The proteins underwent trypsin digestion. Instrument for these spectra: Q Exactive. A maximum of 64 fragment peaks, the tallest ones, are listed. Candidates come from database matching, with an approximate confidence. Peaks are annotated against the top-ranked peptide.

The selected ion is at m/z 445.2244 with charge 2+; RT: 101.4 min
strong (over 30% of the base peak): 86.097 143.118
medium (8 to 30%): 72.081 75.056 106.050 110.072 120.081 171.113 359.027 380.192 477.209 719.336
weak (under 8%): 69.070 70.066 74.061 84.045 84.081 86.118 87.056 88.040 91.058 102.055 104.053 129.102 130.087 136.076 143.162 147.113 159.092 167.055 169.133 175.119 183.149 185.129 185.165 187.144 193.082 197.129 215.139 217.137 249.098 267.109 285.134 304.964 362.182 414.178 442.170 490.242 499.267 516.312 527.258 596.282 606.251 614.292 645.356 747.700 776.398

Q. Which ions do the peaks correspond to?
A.
y1 +S 106.050
y2 +S 193.082
y4 +HF 477.209
y5 +E 606.251
y6 +L 719.336
b2 +GI 171.113
y1-H2O 88.040
a2 143.118
int(EH-H2O) 249.098
int(EH) 267.109
int(HF) 285.134
int(LEH-H2O) 362.182
int(LEH) 380.192
int(EHF) 414.178
int(LEHF) 527.258
imm(E-H2O) 84.045
imm(L/I) 86.097
imm(E) 102.055
imm(H) 110.072
imm(F) 120.081

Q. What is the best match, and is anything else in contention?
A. GILEHFSS (prob. 95%)

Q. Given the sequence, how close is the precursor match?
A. Calculated m/z 445.2243 implies an error of +0.1 ppm.

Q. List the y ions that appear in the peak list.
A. y1, y2, y4, y5 and y6.

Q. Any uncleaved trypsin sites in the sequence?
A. None present.